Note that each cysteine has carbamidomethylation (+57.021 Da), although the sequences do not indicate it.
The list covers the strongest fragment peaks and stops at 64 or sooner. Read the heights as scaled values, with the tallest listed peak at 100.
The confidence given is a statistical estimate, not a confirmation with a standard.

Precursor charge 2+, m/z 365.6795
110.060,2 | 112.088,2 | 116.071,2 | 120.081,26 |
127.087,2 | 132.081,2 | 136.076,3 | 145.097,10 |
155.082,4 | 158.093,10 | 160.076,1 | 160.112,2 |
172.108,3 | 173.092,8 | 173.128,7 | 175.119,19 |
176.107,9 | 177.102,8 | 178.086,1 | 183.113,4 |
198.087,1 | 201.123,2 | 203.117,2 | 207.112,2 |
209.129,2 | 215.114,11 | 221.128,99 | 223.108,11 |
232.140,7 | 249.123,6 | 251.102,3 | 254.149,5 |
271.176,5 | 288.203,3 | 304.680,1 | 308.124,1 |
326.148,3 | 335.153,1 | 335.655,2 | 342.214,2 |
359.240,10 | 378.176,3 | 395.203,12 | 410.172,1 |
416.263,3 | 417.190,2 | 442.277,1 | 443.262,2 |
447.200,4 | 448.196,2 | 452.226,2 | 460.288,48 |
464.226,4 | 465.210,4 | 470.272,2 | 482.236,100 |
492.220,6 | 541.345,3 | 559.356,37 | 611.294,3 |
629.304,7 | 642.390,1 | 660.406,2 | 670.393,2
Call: TFSYGR (very strong, 99%)
Calculated monoisotopic mass: 729.3446 Da
Mass error: -0.2 ppm
Matched intensity: 60%
Observed mass: 729.344 Da
Order not shown by the fragments: none
Annotated peaks: 112.088 -> immonium R-NH3, 120.081 -> immonium F, 136.076 -> immonium Y, 158.093 -> y1-NH3, 175.119 -> y1, 215.114 -> y2-NH3, 221.128 -> a2, 223.108 -> internal SY-CO, 232.140 -> y2, 249.123 -> b2, 251.102 -> internal SY, 308.124 -> internal SYG, 378.176 -> y3-NH3, 395.203 -> y3, 464.226 -> y4-H2O, 465.210 -> y4-NH3, 482.236 -> y4, 611.294 -> y5-H2O, 629.304 -> y5
Probable co-eluting peptide: ATVTALR, charge 2, m/z 366.22; its peaks: 173.092 -> b2, 288.203 -> y2, 359.240 -> y3, 460.288 -> y4, 559.356 -> y5, 660.406 -> y6

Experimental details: The origin of the sample is Homo sapiens. The peptide ions were fragmented by HCD.